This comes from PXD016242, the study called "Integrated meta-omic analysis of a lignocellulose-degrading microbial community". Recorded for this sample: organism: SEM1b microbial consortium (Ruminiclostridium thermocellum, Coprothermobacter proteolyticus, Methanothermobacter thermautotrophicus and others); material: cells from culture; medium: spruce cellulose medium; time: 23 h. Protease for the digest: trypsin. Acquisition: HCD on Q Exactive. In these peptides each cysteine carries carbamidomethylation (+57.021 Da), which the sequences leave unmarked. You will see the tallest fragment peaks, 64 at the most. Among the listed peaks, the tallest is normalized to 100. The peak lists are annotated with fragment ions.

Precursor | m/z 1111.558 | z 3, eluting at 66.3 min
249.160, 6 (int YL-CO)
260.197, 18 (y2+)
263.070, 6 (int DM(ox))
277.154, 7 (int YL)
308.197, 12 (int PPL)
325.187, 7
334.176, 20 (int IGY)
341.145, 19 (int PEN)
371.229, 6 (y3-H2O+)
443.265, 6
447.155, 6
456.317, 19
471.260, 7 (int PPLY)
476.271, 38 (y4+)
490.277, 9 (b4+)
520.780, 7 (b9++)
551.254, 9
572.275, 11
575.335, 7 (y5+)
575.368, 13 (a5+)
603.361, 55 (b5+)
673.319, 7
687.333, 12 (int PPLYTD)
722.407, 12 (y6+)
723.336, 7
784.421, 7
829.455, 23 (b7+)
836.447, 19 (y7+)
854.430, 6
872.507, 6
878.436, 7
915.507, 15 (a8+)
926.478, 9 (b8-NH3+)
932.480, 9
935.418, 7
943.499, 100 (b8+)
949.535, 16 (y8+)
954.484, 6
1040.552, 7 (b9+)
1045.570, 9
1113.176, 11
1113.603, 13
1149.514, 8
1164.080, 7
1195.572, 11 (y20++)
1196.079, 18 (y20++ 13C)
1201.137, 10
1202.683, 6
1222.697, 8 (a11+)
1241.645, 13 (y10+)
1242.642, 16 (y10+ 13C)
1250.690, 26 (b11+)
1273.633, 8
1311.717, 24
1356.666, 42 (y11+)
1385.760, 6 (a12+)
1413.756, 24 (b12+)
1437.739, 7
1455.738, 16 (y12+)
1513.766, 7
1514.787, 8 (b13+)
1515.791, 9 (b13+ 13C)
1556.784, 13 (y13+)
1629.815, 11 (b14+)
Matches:
1. RIGYLPENPPLYTDM(ox)TVDEYLNFVSELK, very strong
Molecular formula: C152H230N34O48S; Backbone bonds with an ion: 19 of 27; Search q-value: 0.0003; Protein: ABC transporter related protein (Cthe_2706, A3DIX6); Location: 75-102; Organism: Acetivibrio thermocellus; Measured neutral mass: 3331.652 Da